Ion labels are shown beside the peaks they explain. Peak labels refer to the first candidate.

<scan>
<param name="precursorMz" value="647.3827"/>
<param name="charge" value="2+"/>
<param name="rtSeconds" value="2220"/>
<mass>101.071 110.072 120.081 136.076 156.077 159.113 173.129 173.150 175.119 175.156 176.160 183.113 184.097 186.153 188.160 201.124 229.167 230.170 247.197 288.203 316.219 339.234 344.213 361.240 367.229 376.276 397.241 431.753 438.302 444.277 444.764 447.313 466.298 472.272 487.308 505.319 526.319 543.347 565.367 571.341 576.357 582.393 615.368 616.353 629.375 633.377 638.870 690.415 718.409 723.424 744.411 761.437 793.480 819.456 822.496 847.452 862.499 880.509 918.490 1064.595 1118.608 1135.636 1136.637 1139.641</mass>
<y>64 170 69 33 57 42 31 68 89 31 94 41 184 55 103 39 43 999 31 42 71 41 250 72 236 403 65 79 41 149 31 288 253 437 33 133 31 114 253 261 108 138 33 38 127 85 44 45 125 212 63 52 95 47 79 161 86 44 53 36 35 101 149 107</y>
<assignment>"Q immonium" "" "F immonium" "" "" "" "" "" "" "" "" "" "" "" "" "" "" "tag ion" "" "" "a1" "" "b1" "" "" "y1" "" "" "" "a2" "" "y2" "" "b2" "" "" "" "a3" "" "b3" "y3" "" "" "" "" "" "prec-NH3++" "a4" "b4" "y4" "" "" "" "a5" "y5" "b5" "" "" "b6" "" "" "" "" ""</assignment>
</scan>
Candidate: [TMT6plex]-NQVFEAK[TMT6plex]
Confidence in the match: 99%
Modified residues: a TMT 6/10/11-plex tag on the N-terminus and a TMT 6/10/11-plex tag on K7
Chemical formula: C53[13C]8H98N12[15N]2O16
Precursor mass error: +1.1 ppm
Bond coverage: 6 of 6
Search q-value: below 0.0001

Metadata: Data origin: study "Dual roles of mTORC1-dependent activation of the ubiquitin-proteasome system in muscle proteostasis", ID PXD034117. The biological source of the sample is Mus musculus. The sample: material: skeletal muscle. Protease for the digest: trypsin. The peptides were measured on Q Exactive HF.